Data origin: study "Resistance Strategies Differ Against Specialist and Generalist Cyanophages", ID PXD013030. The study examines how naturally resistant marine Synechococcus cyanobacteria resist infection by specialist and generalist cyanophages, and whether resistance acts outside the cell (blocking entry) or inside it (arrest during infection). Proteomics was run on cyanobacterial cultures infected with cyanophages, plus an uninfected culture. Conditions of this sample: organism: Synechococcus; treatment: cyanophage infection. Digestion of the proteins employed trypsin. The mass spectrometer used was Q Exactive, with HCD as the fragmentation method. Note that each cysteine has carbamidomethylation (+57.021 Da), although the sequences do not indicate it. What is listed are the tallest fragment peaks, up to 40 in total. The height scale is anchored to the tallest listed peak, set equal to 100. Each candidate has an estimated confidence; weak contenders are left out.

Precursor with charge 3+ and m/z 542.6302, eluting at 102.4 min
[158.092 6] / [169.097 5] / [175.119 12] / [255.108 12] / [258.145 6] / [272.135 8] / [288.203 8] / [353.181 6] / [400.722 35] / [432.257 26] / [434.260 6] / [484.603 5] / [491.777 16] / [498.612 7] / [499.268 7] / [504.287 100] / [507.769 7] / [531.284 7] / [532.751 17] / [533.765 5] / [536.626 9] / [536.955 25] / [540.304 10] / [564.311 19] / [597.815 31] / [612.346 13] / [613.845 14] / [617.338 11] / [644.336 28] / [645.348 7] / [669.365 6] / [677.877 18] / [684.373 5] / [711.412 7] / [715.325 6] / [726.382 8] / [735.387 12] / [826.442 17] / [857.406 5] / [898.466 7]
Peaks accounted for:
158.092,y1-NH3
175.119,y1
255.108,b2-NH3
258.145,int LSG
272.135,b2
400.722,y7++
432.257,y4
491.777,b8++
504.287,y13+++
507.769,y9++
536.626,parent-H2O+++
536.955,parent-NH3+++
540.304,b9++
564.311,y10++
597.815,b10++
612.346,b5
613.845,y11++
644.336,y6
645.348,b11-H2O++
669.365,y12-NH3++
677.877,y12++
711.412,b6
726.382,b13++
826.442,b7
Putative peptide: DRQVLVDRPDLSGR (99%)
Modified residues: none
Calculated monoisotopic mass: 1624.8645 Da
Error: +2.6 ppm
Backbone bonds with an ion: 11 of 13
Measured neutral mass: 1624.869 Da
Peptide ends: one end was not made by the enzyme